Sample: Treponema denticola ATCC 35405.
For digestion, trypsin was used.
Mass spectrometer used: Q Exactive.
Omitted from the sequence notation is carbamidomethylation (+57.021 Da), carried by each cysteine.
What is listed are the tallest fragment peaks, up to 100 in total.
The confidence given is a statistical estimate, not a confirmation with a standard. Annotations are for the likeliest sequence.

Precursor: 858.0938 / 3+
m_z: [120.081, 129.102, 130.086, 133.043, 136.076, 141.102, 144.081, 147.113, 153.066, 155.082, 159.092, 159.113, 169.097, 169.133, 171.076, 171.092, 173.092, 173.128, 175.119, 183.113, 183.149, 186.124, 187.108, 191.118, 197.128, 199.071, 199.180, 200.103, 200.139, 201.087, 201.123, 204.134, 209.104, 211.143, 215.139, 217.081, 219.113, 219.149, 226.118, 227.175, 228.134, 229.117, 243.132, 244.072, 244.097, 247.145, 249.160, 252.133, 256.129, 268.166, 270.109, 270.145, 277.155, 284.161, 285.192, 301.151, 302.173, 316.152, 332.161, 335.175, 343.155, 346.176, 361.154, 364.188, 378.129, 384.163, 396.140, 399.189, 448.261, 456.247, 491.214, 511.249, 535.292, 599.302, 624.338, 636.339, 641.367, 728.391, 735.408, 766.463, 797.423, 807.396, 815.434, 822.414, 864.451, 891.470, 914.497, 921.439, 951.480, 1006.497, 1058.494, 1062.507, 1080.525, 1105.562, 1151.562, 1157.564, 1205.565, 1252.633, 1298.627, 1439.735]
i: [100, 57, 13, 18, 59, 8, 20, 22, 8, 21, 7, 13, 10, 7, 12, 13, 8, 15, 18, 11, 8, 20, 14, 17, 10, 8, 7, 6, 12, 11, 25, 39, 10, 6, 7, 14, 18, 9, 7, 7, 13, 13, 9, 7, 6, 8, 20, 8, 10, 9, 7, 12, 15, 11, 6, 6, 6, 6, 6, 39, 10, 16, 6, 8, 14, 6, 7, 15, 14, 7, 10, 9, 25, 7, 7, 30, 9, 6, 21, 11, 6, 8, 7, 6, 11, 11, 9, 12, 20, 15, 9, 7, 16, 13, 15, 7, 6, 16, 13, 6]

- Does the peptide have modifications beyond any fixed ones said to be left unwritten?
  No, none.

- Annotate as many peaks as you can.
  147.113 → y1 +K
204.134 → y2 +G
335.175 → y3 +M
448.261 → y4 +L
535.292 → y5 +S
636.339 → y6 +T
735.408 → y7 +V
864.451 → y8 +E
951.480 → y9 +S
1080.525 → y10 +E
1151.562 → y11 +A
1298.627 → y12 +F
186.124 → b2 +GK
301.151 → b3 +D
641.367 → b6 +LNL
728.391 → b7 +S
914.497 → b9 +SV
129.102 → y1-H2O
130.086 → y1-NH3
187.108 → y2-NH3
1062.507 → y10-H2O
169.097 → b2-NH3
511.249 → b5-NH3
256.129 → b5-NH3^2+
624.338 → b6-NH3
797.423 → b8-H2O
1157.564 → b11-H2O
284.161 → TSL-H2O internal
302.173 → TSL internal
316.152 → SEV internal
361.154 → VCT internal
456.247 → DLNL internal
120.081 → F immonium
133.043 → C(cam) immonium

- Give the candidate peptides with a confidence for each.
  GKDLNLSSVCTVFAESEVTSLMGK [very high]

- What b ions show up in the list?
  b2, b3, b6, b7 and b9.

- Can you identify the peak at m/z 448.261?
  The ion y4 gives the peak at m/z 448.261; it corresponds to the last 4 residues (LMGK), charge 1+.

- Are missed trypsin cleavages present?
  The enzyme failed to cut after K2, giving a count of 1.

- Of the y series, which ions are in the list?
  y1, y2, y3, y4, y5, y6, y7, y8, y9, y10, y11 and y12.